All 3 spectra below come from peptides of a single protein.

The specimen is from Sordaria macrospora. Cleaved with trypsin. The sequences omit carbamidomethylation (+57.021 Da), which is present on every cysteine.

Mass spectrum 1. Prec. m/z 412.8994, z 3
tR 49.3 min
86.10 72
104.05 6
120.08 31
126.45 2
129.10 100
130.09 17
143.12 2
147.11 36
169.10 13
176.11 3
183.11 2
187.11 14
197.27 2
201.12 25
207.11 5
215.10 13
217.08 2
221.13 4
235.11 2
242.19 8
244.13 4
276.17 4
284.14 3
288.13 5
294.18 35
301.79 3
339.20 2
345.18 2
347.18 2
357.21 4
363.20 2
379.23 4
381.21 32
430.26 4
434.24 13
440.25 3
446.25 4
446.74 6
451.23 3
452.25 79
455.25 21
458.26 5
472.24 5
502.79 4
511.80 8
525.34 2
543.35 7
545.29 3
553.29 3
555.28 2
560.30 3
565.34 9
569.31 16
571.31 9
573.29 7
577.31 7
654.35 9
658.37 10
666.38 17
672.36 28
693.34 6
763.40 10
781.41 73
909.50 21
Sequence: VDLKDTIASFK, high
Matched peaks: 147.11 -> y1, 294.18 -> y2, 381.21 -> y3, 452.25 -> y4, 565.34 -> y5, 666.38 -> y6, 781.41 -> y7, 909.50 -> y8, 455.25 -> y8^2, 511.80 -> y9^2, 569.31 -> y10^2, 215.10 -> b2, 571.31 -> b5, 672.36 -> b6, 129.10 -> y1-18, 130.09 -> y1-17, 276.17 -> y2-18, 363.20 -> y3-18, 434.24 -> y4-18, 763.40 -> y7-18, 446.25 -> y8-18^2, 446.74 -> y8-17^2, 502.79 -> y9-18^2, 560.30 -> y10-18^2, 553.29 -> b5-18, 654.35 -> b6-18, 187.11 -> a2, 207.11 -> int(SF-28), 217.08 -> int(DT), 235.11 -> int(SF), 242.19 -> int(LK), 244.13 -> int(KD), 345.18 -> int(KDT), 357.21 -> int(DLK), 458.26 -> int(LKDT), 472.24 -> int(DLKD), 86.10 -> imm(L/I), 120.08 -> imm(F)

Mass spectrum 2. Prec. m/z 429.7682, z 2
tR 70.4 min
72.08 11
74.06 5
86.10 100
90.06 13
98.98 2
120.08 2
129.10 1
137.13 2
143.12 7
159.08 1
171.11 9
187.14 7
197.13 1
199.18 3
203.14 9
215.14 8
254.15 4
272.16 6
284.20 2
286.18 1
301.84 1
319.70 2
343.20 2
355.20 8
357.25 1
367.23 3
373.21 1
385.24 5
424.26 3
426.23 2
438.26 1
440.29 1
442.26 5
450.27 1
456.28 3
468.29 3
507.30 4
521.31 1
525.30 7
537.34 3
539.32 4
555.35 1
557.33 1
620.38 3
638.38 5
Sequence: VALTGLTIA, high
Matched peaks: 90.06 -> y1, 203.14 -> y2, 171.11 -> b2, 284.20 -> b3, 385.24 -> b4, 442.26 -> b5, 555.35 -> b6, 286.18 -> y3-18, 456.28 -> y5-18, 557.33 -> y6-18, 367.23 -> b4-18, 424.26 -> b5-18, 537.34 -> b6-18, 638.38 -> b7-18, 143.12 -> a2, 357.25 -> a4, 159.08 -> int(TG), 187.14 -> int(LT-28), 197.13 -> int(LT-18), 215.14 -> int(LT), 254.15 -> int(LTG-18), 272.16 -> int(LTG), 343.20 -> int(ALTG), 373.21 -> int(TGLT), 72.08 -> imm(V), 74.06 -> imm(T), 86.10 -> imm(L/I)

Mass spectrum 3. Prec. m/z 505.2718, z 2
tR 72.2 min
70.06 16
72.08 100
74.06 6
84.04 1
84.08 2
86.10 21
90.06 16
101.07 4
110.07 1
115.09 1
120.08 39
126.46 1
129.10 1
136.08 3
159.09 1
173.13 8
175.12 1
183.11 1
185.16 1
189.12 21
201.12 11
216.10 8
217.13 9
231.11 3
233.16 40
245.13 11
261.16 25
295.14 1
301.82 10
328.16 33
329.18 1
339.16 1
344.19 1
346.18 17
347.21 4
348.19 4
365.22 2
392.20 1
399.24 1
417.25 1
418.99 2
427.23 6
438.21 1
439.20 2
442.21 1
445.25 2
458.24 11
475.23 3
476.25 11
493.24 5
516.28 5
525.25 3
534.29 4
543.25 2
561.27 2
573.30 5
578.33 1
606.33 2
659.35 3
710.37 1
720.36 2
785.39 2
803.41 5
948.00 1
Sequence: FLSQPFTVA, high
Matched peaks: 90.06 -> y1, 189.12 -> y2, 534.29 -> y5, 261.16 -> b2, 348.19 -> b3, 476.25 -> b4, 573.30 -> b5, 516.28 -> y5-18, 458.24 -> b4-18, 803.41 -> b7-18, 233.16 -> a2, 173.13 -> int(LS-28), 183.11 -> int(LS-18), 201.12 -> int(LS), 216.10 -> int(SQ), 217.13 -> int(PF-28), 245.13 -> int(PF), 328.16 -> int(PFT-18), 346.18 -> int(PFT), 445.25 -> int(PFTV), 70.06 -> imm(P), 72.08 -> imm(V), 74.06 -> imm(T), 84.04 -> imm(Q-17), 86.10 -> imm(L/I), 101.07 -> imm(Q), 120.08 -> imm(F)

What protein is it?
ATP synthase subunit beta (SMACR_04164, A0A8S8ZKG8).

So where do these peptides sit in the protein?
VALTGLTIA (270-278), FLSQPFTVA (451-459), VDLKDTIASFK (470-480).

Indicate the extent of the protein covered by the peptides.
Coverage 6% (29/519 residues).